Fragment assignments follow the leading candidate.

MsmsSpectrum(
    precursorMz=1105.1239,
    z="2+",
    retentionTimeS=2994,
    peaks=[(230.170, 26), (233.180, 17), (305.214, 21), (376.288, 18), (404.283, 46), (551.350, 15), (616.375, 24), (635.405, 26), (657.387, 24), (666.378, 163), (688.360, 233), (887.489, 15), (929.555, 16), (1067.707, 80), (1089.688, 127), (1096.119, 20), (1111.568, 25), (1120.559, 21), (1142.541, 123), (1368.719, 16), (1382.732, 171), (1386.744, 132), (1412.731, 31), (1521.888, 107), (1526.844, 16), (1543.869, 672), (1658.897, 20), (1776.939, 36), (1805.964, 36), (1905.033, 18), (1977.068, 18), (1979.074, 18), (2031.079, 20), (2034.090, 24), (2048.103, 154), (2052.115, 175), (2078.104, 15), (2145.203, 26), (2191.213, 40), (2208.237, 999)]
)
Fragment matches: 635.405: y3, 1067.707: y4, 1543.869: y8, 1658.897: y9, 1805.964: y10, 404.283: b1, 551.350: b2, 666.378: b3, 1142.541: b7, 1526.844: y8-NH3, 376.288: a1, 1096.119: precursor-H2O++, 305.214: intact tag
ID: [+304.2071]-VFDPQNDK[+304.2071]PSK[+304.2071] with a sodium ion in place of a proton (+21.982 Da) (unlocalised), 0.90
Observed mass: 2208.233 Da

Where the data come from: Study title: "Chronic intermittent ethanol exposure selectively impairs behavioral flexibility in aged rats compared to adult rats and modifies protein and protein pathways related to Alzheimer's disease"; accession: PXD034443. Sample origin: Rattus norvegicus. Sample conditions: material: hippocampus; time: aged (70 weeks old at start); tmt mix: ethanol gavage and water gavage rats; fraction: 9. Digestion: trypsin. These spectra were measured on Q Exactive HF.